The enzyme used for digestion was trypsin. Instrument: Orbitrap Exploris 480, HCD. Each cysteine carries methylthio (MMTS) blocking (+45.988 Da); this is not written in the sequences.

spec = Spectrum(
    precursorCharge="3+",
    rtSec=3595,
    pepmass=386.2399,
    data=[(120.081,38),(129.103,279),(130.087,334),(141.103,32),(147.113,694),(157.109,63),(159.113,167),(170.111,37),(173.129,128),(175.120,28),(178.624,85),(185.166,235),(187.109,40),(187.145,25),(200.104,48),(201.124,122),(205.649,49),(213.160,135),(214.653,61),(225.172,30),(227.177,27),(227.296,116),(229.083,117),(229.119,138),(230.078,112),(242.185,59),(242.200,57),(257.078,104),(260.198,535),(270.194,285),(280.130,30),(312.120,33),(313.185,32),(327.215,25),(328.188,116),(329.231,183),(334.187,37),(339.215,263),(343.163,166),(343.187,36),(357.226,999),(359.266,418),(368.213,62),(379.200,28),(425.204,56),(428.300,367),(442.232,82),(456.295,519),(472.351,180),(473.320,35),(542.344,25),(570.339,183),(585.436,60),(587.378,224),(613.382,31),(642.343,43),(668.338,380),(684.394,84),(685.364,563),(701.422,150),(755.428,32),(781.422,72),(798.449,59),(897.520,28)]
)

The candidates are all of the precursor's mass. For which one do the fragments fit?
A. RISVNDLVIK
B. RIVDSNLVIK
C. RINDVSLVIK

Choose A, RISVNDLVIK.

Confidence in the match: high, 99%
Ion assignments: 129.103 [y1-18] | 130.087 [y1-17] | 147.113 [y1] | 159.113 [internal SV-28] | 170.111 [b3-18^2] | 173.129 [internal IS-28] | 185.166 [internal LV-28] | 187.109 [internal SV] | 201.124 [internal IS] | 213.160 [internal LV] | 229.119 [internal DL] | 230.078 [internal ND] | 242.185 [y2-18] | 242.200 [a2] | 260.198 [y2] | 270.194 [b2] | 328.188 [internal DLV] | 329.231 [a3] | 339.215 [b3-18] | 343.163 [internal NDL] | 343.187 [b6^2] | 357.226 [b3] | 359.266 [y3] | 428.300 [a4] | 442.232 [internal VNDL] | 456.295 [b4] | 472.351 [y4] | 542.344 [a5] | 570.339 [b5] | 587.378 [y5] | 668.338 [b6-17] | 684.394 [y6-17] | 685.364 [b6] | 701.422 [y6] | 781.422 [b7-17] | 798.449 [b7] | 897.520 [b8]